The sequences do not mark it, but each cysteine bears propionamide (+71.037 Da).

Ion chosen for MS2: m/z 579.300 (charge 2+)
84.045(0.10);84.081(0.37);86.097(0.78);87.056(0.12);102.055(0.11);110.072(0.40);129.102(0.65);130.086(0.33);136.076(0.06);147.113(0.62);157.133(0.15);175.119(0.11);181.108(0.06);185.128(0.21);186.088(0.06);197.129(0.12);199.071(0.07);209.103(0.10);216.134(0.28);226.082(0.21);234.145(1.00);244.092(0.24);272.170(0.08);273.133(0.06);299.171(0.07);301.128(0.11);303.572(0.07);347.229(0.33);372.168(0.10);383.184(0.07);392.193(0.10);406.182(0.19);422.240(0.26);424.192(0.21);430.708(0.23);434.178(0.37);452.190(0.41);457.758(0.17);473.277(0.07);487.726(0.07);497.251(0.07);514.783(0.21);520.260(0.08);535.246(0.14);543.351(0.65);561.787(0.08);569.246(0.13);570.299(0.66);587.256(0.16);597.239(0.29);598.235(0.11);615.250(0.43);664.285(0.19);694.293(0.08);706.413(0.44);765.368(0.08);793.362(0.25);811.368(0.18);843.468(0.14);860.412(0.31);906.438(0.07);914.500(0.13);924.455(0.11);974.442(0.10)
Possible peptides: {"ENAHYPVLSK": "very high, 99%"}
PTMs: none; Theoretical neutral mass: 1156.5877 Da; Share of listed intensity explained: 81%; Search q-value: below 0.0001; Protein: Arylacetamide deacetylase (AADAC, Q0P5B7); Residues: 234-243
Peak annotations: 147.113 y1 | 234.145 y2 | 347.229 y3 | 543.351 y5 | 706.413 y6 | 843.468 y7 | 422.240 y7^2 | 914.500 y8 | 457.758 y8^2 | 514.783 y9^2 | 244.092 b2 | 452.190 b4 | 615.250 b5 | 811.368 b7 | 924.455 b8 | 129.102 y1-H2O | 130.086 y1-NH3 | 216.134 y2-H2O | 226.082 b2-H2O | 434.178 b4-H2O | 597.239 b5-H2O | 694.293 b6-H2O | 793.362 b7-H2O | 906.438 b8-H2O | 102.055 a1 | 424.192 a4 | 587.256 a5 | 570.299 precursor-H2O^2 | 181.108 int AH-CO | 186.088 int NA | 197.129 int PV | 209.103 int AH | 273.133 int HY-CO | 301.128 int HY | 372.168 int AHY | 473.277 int YPVL | 497.251 int HYPV | 84.045 Imm-E-H2O | 84.081 Imm-K-NH3 | 86.097 Imm-L/I | 87.056 Imm-N | 110.072 Imm-H | 136.076 Imm-Y

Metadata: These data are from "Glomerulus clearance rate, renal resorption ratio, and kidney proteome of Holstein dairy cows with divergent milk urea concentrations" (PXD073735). The biological source of the sample is Bos taurus. Protease used: trypsin. The mass spectrometer was Q Exactive HF.